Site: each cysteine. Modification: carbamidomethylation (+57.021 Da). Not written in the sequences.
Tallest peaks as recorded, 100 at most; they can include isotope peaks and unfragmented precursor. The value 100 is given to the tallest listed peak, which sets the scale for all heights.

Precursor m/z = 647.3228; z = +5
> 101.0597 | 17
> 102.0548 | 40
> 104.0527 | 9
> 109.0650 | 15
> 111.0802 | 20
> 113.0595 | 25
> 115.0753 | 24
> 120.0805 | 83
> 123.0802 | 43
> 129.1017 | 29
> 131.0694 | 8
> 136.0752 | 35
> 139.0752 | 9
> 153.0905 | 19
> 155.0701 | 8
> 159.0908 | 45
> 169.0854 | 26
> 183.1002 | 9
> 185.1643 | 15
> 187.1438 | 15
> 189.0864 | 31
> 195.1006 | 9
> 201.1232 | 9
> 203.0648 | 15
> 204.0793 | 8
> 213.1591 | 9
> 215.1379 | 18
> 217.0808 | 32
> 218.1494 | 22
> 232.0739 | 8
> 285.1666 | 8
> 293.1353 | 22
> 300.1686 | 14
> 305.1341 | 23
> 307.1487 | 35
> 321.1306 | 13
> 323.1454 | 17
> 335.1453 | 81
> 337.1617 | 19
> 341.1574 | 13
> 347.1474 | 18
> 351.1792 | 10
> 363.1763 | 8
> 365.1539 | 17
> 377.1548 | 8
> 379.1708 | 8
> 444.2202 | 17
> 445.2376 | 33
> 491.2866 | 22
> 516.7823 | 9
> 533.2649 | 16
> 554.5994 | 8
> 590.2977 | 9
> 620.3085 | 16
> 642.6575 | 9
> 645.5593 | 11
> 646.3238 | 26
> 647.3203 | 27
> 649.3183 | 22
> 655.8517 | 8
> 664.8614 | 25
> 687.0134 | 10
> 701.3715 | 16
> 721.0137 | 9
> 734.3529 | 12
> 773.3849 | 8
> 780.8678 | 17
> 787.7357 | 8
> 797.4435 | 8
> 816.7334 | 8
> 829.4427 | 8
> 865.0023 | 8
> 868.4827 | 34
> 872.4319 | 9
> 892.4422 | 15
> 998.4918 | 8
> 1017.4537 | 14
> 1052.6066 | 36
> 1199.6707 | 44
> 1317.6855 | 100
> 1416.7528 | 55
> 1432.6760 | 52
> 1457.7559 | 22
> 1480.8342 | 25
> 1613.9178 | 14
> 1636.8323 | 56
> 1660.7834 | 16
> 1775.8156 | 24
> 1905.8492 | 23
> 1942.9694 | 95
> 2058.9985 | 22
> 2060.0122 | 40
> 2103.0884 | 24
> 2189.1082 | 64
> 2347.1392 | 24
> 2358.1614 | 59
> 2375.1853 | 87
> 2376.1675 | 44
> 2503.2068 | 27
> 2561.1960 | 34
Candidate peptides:
1. IWKLSDVDRDGM(+15.99)LDDEEFALASHLIEAK (fairly high)
PTMs: oxidation on M12
Molecular formula: C142H222N36O48S
Calculated mass: 3231.5758 Da
Intensity explained: 25%
Order not fixed by the main ion series: I1-W2, K3-M12, S22-E26, A27-K28
Assignments:
ion	m/z
Imm-E	102.0548
Imm-M	104.0527
Imm-F	120.0805
y1-H2O+	129.1017
Imm-W	159.0908
y2-NH3+	201.1232
y2+	218.1494
b2+	300.1686
y9++	491.2866
parent^5	647.3203
y12-H2O++	655.8517
y12++	664.8614
b13++	773.3849
y7+	797.4435
y8+	868.4827
y16-NH3++	892.4422
b17++	1017.4537
y10+	1052.6066
y11+	1199.6707
b12+	1432.6760
y13+	1457.7559
b14+	1660.7834
b15+	1775.8156

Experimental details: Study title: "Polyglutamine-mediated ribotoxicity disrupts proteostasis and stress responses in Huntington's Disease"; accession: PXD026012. Species listed for the study: Homo sapiens and Mus musculus. Experimental condition: method: HCD, Orbitrap MS/MS peak list (MaxQuant). enzyme=trypsin. The peak lists were processed by MaxQuant, which moves fragments of known charge to their 1+ m/z.